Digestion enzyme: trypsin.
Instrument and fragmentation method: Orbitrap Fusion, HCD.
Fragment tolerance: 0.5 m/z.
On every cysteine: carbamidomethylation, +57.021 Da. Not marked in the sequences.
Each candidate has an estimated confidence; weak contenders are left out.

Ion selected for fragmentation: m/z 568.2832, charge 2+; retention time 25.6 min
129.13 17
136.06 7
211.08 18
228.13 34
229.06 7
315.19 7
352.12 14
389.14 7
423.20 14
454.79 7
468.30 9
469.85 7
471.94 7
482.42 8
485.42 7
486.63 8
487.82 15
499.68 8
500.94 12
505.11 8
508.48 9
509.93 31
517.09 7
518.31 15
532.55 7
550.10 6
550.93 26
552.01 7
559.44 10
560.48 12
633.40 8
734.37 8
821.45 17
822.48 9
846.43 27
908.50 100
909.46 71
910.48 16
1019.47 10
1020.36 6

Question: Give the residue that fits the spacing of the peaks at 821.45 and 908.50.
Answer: Observed difference: 87.05. Matching residue: serine (S). Residue mass: 87.03.

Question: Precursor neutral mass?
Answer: Neutral mass: 1134.552 Da; formula: (m/z − 1.00728) × 2.

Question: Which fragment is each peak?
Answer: 908.50 [y_8], 909.46 [y_8 iso1], 228.13 [b_2], 509.93 [y_9-H2O 2+], 211.08 [b_2-NH3], 821.45 [y_7], 518.31 [y_4], 559.44 [precursor-H2O 2+], 1019.47 [y_9-NH3], 822.48 [y_7 iso1], 633.40 [y_5], 734.37 [y_6], 454.79 [y_8 2+], 485.42 [b_5-H2O], 315.19 [b_3], 1020.36 [y_9-NH3 iso1]

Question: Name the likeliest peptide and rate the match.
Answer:
1. VQSSTDEITR [0.99]